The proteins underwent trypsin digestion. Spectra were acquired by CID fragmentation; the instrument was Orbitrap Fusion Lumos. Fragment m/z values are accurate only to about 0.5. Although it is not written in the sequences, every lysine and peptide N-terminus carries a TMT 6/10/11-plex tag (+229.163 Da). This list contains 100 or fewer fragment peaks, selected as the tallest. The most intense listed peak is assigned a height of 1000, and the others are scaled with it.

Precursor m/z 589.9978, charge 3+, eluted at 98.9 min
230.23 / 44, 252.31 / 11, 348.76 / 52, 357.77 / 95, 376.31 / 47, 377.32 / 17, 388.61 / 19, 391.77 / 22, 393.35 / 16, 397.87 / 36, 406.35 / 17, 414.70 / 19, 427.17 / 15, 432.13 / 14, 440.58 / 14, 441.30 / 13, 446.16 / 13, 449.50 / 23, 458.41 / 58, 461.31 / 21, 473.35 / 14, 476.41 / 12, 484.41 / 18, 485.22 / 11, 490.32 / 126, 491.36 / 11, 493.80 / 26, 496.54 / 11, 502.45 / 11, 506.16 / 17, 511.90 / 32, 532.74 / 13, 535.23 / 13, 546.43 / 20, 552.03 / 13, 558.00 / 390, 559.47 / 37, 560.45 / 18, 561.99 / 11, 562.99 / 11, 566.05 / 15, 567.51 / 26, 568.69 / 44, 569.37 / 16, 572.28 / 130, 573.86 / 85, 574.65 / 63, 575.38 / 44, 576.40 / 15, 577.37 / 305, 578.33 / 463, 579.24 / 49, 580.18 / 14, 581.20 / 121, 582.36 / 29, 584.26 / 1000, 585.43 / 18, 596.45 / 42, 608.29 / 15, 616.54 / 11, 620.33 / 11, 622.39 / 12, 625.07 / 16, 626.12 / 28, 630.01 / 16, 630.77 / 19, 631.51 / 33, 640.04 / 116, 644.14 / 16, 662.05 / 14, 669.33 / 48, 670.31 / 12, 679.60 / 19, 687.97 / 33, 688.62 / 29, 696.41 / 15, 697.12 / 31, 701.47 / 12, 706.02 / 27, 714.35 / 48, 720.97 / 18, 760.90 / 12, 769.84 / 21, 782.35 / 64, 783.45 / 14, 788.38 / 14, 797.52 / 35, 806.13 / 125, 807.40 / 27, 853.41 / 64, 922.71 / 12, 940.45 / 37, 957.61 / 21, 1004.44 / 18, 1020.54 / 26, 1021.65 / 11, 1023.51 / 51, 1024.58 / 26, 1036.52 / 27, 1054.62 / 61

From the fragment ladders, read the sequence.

Charge 3+ and m/z 589.9978 put the neutral mass of the precursor at 1766.972 Da.

y-ion series, C-terminus onward, starting at 19.018 (water plus a proton):
y1 376.31: +357.29 = K(+229.16)
y2 490.32: +114.01 = N
y3 577.37: +87.05 = S
y4 714.35: +136.98 = H
From the end of the y ladder to the whole peptide (MH+): 1053.63 = residues left unassigned

The b-ion series, read from the N-terminus, with a start of 1.007 (one proton):
b ion 669.33: +668.32 = residues left unassigned
b ion 782.35: +113.02 = L/I
b ion 853.41: +71.06 = A
b ion 940.45: +87.04 = S
b ion 1054.62: +114.17 = N

From these steps alone: (668.32 Da)LASNHSNK. Leu and Ile weigh the same, so both are written L.

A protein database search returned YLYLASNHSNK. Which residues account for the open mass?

The gap of 668.32 is (tmt)-YLY, calculated 668.374.
Peptide mass: 1766.972 Da (calculated).

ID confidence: almost certain
Annotated peaks:
mz,ion
376.31,y(1)
490.32,y(2)
577.37,y(3)
714.35,y(4)
357.77,y(4)++
458.41,y(6)++
493.80,y(7)++
669.33,b(3)
782.35,b(4)
853.41,b(5)
940.45,b(6)
1054.62,b(7)
596.45,b(8)++
640.04,b(9)++
1036.52,b(7)-H2O
584.26,precursor-H2O+++
377.32,y(1) M+1
491.36,y(2) M+1
670.31,b(3) M+1
783.45,b(4) M+1